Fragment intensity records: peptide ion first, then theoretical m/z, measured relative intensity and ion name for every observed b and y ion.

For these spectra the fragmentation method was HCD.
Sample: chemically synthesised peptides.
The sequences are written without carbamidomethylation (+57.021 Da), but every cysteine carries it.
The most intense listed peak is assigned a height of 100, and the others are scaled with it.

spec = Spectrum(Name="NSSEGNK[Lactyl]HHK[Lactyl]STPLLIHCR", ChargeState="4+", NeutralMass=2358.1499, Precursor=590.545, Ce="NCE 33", msms=[(971.507,7,"y15²⁺"),(887.940,12,"b15²⁺"),(831.398,53,"b14²⁺"),(774.856,7,"b13²⁺"),(726.329,10,"b12²⁺"),(524.281,12,"y12³⁺"),(289.114,6,"b3"),(202.082,100,"b2"),(175.119,30,"y1")])

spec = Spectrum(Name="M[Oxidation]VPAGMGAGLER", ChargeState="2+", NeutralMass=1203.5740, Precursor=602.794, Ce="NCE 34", msms=[(958.477,100,"y10"),(861.425,19,"y9"),(790.388,26,"y8"),(733.366,5,"y7"),(545.304,5,"y5"),(479.742,17,"y10²⁺"),(474.267,8,"y4"),(344.164,1,"b3"),(304.162,3,"y2"),(247.111,10,"b2"),(175.119,33,"y1")])

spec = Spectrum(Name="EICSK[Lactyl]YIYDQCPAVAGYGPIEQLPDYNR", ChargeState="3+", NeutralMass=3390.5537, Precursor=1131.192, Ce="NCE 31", msms=[(1859.929,1,"y17"),(1691.839,1,"y15"),(1592.770,11,"y14"),(1521.733,12,"y13"),(1464.712,8,"y12"),(1301.648,35,"y11"),(1244.627,17,"y10"),(1179.543,3,"b20²⁺"),(1147.574,2,"y9"),(1129.523,1,"b8"),(1034.490,22,"y8"),(966.460,1,"b7"),(930.468,19,"y17²⁺"),(905.448,14,"y7"),(796.889,1,"y14²⁺"),(777.389,26,"y6"),(761.370,6,"y13²⁺"),(732.859,8,"y12²⁺"),(664.305,100,"y5"),(651.328,11,"y11²⁺"),(622.817,16,"y10²⁺"),(567.252,3,"y4"),(453.227,1,"y7²⁺"),(452.225,16,"y3"),(403.165,1,"b3"),(289.162,7,"y2"),(243.134,11,"b2"),(175.119,12,"y1")])

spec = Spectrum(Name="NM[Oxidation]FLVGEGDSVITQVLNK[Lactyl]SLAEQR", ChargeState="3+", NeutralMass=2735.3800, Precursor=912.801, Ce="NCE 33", msms=[(1571.875,13,"y13"),(1458.791,41,"y12"),(1357.743,17,"y11"),(1229.685,30,"y10"),(1165.519,13,"b11"),(1130.616,100,"y9"),(1066.451,12,"b10"),(1017.532,78,"y8"),(1017.514,78,"b18²⁺"),(903.489,27,"y7"),(807.371,9,"b7"),(703.373,66,"y6"),(678.328,8,"b6"),(621.307,29,"b5"),(616.341,31,"y5"),(522.238,42,"b4"),(503.257,44,"y4"),(432.220,41,"y3"),(409.154,54,"b3"),(303.178,36,"y2"),(262.086,53,"b2"),(175.119,57,"y1")])

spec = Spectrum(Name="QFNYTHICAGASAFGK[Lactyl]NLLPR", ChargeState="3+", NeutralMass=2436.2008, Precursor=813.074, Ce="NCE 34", msms=[(1373.754,10,"y13"),(1302.716,18,"y12"),(1245.695,7,"y11"),(1174.658,30,"y10"),(1087.626,26,"y9"),(1016.589,63,"y8"),(904.431,8,"b7"),(869.520,100,"y7"),(812.499,18,"y6"),(791.347,5,"b6"),(623.351,5,"y11²⁺"),(612.383,40,"y5"),(508.798,3,"y8²⁺"),(498.340,18,"y4"),(390.177,3,"b3"),(385.256,26,"y3"),(276.134,8,"b2"),(272.172,88,"y2"),(175.119,35,"y1")])

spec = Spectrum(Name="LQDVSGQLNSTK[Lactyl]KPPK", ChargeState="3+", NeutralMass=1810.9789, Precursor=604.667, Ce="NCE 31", msms=[(1356.748,4,"y12"),(1269.716,5,"y11"),(1084.636,9,"y9"),(1042.516,1,"b10"),(971.552,12,"y8"),(857.509,16,"y7"),(849.955,21,"y15²⁺"),(841.441,11,"b8"),(785.925,50,"y14²⁺"),(770.477,9,"y6"),(678.878,33,"y12²⁺"),(669.429,7,"y5"),(635.362,26,"y11²⁺"),(600.299,12,"b6"),(542.822,7,"y9²⁺"),(469.313,15,"y4"),(456.245,12,"b4"),(429.258,10,"y7²⁺"),(357.177,58,"b3"),(341.218,100,"y3"),(244.166,42,"y2"),(242.150,45,"b2"),(171.113,9,"y3²⁺"),(147.113,62,"y1")])

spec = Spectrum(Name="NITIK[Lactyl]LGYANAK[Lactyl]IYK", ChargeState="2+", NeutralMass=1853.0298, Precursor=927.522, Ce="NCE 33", msms=[(1626.910,8,"y13"),(1525.862,9,"y12"),(1412.778,33,"y11"),(1212.662,59,"y10"),(1099.578,100,"y9"),(1042.557,17,"y8"),(879.493,29,"y7"),(808.456,25,"y6"),(694.413,16,"y5"),(642.382,14,"b5"),(623.376,28,"y4"),(442.266,10,"b4"),(423.260,13,"y3"),(329.182,37,"b3"),(310.176,24,"y2"),(228.134,81,"b2"),(147.113,25,"y1")])

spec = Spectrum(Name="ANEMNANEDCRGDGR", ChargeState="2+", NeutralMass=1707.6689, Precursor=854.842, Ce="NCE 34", msms=[(560.213,25,"b5"),(446.170,18,"b4"),(232.140,61,"y2"),(186.087,22,"b2"),(175.119,100,"y1")])

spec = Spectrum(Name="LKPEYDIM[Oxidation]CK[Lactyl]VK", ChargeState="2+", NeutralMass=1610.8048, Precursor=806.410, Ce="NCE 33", msms=[(1006.491,42,"b8"),(446.297,28,"y3"),(433.727,24,"y6²⁺"),(246.181,22,"y2"),(242.186,100,"b2"),(147.113,95,"y1")])